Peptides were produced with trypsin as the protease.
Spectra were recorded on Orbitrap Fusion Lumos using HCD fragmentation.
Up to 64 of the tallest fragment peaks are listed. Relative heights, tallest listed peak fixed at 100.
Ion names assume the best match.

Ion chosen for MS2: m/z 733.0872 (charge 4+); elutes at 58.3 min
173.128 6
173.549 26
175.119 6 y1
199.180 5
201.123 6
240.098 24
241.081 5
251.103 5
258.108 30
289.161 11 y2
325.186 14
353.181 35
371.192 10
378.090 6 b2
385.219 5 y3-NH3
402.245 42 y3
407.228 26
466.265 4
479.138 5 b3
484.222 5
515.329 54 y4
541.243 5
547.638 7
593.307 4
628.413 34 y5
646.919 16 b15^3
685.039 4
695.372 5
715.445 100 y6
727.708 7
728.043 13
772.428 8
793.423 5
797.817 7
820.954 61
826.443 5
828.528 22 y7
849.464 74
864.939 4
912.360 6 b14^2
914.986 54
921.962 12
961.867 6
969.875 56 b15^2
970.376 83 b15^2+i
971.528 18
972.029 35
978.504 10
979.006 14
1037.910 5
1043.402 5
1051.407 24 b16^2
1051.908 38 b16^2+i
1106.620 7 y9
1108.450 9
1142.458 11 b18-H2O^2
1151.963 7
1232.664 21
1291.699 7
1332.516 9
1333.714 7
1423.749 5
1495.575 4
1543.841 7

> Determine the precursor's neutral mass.
With 1.00728 as the proton mass, (m/z − 1.00728) × 4 = 2928.320 Da.

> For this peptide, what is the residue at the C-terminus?
Arginine, R.

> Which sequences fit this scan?
* (+57.02)-C(+57.02)C(+57.02)TKPESERMPC(+57.02)TEDYLSLILNR - good, 90%

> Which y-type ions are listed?
y1, y2, y3, y4, y5, y6, y7 and y9.

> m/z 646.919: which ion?
m/z 646.919, ion b15^3, the first 15 residues (CCTKPESERMPCTED), charge 3+.